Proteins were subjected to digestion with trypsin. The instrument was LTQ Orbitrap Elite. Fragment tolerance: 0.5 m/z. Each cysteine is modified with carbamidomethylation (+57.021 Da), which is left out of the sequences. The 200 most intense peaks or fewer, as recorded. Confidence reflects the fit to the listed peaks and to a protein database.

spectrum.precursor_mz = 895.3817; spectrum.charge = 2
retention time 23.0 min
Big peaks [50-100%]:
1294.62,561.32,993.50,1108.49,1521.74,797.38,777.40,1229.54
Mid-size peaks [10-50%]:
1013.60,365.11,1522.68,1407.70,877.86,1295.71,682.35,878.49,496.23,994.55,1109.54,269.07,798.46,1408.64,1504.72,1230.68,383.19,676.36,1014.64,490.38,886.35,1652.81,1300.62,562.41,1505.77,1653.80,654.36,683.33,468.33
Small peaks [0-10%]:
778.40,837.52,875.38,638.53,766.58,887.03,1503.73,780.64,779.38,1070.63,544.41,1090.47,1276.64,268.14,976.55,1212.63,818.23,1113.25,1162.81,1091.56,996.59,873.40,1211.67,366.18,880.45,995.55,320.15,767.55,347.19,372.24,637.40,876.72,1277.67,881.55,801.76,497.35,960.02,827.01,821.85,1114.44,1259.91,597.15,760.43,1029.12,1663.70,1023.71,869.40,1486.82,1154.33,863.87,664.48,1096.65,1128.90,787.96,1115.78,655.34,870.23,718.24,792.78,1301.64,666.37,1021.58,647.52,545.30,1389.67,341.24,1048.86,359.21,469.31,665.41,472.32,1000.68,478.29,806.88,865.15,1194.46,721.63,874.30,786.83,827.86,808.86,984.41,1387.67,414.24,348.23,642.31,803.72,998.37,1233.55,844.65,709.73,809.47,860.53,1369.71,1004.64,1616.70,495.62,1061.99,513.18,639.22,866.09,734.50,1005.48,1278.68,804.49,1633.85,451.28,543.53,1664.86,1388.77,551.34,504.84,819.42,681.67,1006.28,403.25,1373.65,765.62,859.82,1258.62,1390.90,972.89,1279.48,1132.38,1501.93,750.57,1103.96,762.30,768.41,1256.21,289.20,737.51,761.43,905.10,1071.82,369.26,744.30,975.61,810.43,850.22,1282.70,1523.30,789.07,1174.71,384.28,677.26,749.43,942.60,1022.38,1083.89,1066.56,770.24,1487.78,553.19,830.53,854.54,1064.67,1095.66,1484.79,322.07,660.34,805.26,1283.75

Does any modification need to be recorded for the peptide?
No, nothing to report.

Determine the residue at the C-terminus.
R, that is, arginine.

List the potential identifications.
1) HMNLWDTDTDASNNR [99%]

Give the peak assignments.
269.07 → b2
289.20 → y2
365.11 → b3-H2O
383.19 → b3
384.28 → b3 isotope
403.25 → y3
468.33 → a4
472.32 → y4-H2O
478.29 → b4-H2O
490.38 → y4
496.23 → b4
561.32 → y5
562.41 → y5 isotope
654.36 → a5
676.36 → y6
677.26 → y6 isotope
682.35 → b5
683.33 → b5 isotope
777.40 → y7
778.40 → y7 isotope
797.38 → b6
798.46 → b6 isotope
875.38 → y8-NH3
880.45 → b7-H2O
886.35 → parent-H2O^2+
993.50 → y9
994.55 → y9 isotope
1013.60 → b8
1014.64 → b8 isotope
1090.47 → y10-H2O
1108.49 → y10
1109.54 → y10 isotope
1229.54 → b10
1230.68 → b10 isotope
1276.64 → y11-H2O
1277.67 → y11-H2O isotope
1294.62 → y11
1295.71 → y11 isotope
1300.62 → b11
1301.64 → b11 isotope
1387.67 → b12
1388.77 → b12 isotope
1389.67 → y12-H2O
1407.70 → y12
1408.64 → y12 isotope
1503.73 → y13-H2O
1504.72 → y13-NH3
1505.77 → y13-NH3 isotope
1521.74 → y13
1522.68 → y13 isotope
1652.81 → y14
1653.80 → y14 isotope

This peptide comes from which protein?
Uncharacterized protein (Tb08.5H5.480, Q57UJ2), residues 89 to 103.

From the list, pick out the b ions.
b2, b3, b4, b5, b6, b8, b10, b11 and b12.